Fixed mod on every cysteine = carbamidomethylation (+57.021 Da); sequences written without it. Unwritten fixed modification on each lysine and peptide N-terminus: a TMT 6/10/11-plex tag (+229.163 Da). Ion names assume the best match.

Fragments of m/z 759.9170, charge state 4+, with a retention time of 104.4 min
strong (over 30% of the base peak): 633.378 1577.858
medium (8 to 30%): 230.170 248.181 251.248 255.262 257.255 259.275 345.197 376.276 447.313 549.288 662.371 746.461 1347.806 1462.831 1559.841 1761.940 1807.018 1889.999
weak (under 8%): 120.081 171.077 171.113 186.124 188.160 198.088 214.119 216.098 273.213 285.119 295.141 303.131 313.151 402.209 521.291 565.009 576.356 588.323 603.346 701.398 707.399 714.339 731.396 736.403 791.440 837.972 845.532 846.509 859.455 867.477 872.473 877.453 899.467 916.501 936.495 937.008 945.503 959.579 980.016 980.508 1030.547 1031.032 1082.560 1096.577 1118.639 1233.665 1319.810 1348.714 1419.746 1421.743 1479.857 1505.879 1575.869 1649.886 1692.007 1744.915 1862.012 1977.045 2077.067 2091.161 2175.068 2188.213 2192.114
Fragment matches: y1 = 376.276, y2 = 447.313, y3 = 576.356, y4 = 633.378, y5 = 746.461, y6 = 845.532, y7 = 959.579, b1 = 345.197, b3 = 549.288, b4 = 662.371, b8 = 1347.806, b9 = 1462.831, b10 = 1577.858, b12 = 1761.940, b13 = 1889.999, b13++ = 945.503, b14 = 1977.045, b16 = 2192.114, b6-H2O = 859.455, b10-H2O = 1559.841, b12-NH3 = 1744.915, b12-H2O++ = 872.473, b13-H2O++ = 936.495, b14-H2O++ = 980.016, b14-NH3++ = 980.508, b15-H2O++ = 1030.547, b15-NH3++ = 1031.032, a3 = 521.291, a8 = 1319.810, a13 = 1862.012, internal-LG = 171.113, internal-NV-CO = 186.124, internal-QS-H2O = 198.088, internal-NV = 214.119, internal-QS = 216.098, internal-SQS-H2O = 285.119, internal-PSQ-H2O = 295.141, internal-SQS = 303.131, internal-PSQ = 313.151, internal-KDD = 588.323, Imm-F = 120.081, cleaved tag = 230.170
Candidates, best first:
* N[+0.9840]GFIQSLKDDPSQSTNVLGEAK (prob. 99%)
Chemical formula: C124[13C]12H221N30[15N]3O44; Calculated monoisotopic mass: 3035.6384 Da; Precursor mass error: +0.2 ppm; Explained intensity: 71%; Bonds covered: 16 of 21; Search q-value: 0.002; Protein: Immunoglobulin G-binding protein A (spa, P38507); Measured neutral mass: 3035.639 Da

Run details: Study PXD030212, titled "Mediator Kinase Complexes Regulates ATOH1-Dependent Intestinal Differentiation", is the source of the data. Taxonomy: Mus musculus. Conditions of this sample: material: small intestinal organoids. Proteins were proteolysed with trypsin. Acquisition was done on Orbitrap Exploris 480.